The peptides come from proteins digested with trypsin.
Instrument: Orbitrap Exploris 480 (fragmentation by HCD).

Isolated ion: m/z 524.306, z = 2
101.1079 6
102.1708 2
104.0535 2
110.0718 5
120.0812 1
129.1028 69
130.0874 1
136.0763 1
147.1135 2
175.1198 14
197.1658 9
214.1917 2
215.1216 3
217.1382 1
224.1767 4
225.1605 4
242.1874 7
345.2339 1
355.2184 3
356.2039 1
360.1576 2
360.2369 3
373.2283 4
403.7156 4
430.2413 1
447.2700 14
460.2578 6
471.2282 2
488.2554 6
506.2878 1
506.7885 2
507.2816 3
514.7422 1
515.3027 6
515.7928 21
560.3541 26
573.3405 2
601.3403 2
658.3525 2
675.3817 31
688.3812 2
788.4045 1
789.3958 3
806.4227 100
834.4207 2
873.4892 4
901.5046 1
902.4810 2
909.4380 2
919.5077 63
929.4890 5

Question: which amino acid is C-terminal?
That is arginine (R).

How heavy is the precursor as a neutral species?
1046.597 Da, where the mass equals 2 times (m/z − 1.00728).

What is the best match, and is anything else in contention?
KLMDISGKR [0.99]

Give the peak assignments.
  175.1198 y1
  360.2369 y3
  447.2700 y4
  560.3541 y5
  675.3817 y6
  806.4227 y7
  403.7156 y7++
  919.5077 y8
  460.2578 y8++
  242.1874 b2
  373.2283 b3
  488.2554 b4
  601.3403 b5
  873.4892 b8
  430.2413 y4-NH3
  658.3525 y6-NH3
  788.4045 y7-H2O
  789.3958 y7-NH3
  901.5046 y8-H2O
  902.4810 y8-NH3
  224.1767 b2-H2O
  225.1605 b2-NH3
  355.2184 b3-H2O
  356.2039 b3-NH3
  471.2282 b4-NH3
  101.1079 a1
  214.1917 a2
  345.2339 a3
  515.3027 precursor-H2O++
  515.7928 precursor-NH3++
  360.1576 internal-LMD
  104.0535 imm(M)

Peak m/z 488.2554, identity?
The peak at m/z 488.2554 belongs to b4, i.e. the first 4 residues (KLMD), charge 1+.

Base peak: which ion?
That's y7 at m/z 806.4227, in other words the last 7 residues (MDISGKR), charge 1+.

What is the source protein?
Uncharacterized protein (DVU_1005, Q72DC4, Nitratidesulfovibrio vulgaris), residues 303 to 311.

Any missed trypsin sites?
Yes, 2: after K1 and K8.